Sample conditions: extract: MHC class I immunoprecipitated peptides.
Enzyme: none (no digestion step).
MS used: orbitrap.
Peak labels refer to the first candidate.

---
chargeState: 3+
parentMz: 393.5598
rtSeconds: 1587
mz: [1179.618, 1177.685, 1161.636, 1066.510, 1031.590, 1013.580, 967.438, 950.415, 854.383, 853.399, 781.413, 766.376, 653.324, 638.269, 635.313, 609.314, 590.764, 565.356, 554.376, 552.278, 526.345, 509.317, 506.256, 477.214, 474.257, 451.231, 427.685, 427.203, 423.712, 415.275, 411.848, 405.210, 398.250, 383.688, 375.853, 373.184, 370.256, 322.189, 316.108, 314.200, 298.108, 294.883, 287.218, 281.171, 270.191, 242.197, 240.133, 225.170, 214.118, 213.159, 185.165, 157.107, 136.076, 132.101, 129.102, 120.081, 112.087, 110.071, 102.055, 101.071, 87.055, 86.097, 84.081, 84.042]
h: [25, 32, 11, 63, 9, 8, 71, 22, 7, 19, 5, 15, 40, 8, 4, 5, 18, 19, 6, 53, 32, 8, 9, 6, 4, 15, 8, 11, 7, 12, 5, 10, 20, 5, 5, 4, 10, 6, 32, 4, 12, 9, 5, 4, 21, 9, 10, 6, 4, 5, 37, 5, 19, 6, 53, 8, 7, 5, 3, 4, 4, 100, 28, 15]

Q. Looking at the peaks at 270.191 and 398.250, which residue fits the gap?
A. Difference 128.059, in line with glutamine (Q) (residue mass 128.059).

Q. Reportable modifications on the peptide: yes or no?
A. No, there is none to report.

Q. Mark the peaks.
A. {"y2": 322.189, "y3": 451.231, "y4": 552.278, "y5": 653.324, "y6": 781.413, "b2": 270.191, "b3": 398.250, "b4": 526.345, "b5(2+)": 314.200, "b8": 1013.580, "y5-H2O": 635.313, "b4-NH3": 509.317, "a2": 242.197, "a3": 370.256, "imm(K-NH3)": 84.081, "imm(L/I)": 86.097, "imm(Q)": 101.071, "imm(E)": 102.055, "imm(R-NH3)": 112.087, "imm(F)": 120.081}

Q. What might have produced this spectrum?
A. RLQKTTERF
Certainty: 99%
Runners-up: n/a

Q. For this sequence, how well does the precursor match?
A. The calculated m/z comes out at 393.5595, for an error of +0.7 ppm.

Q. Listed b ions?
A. b2, b3, b4, b5 and b8.

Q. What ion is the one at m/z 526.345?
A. The ion b4 accounts for m/z 526.345: the first 4 residues (RLQK), charge 1+.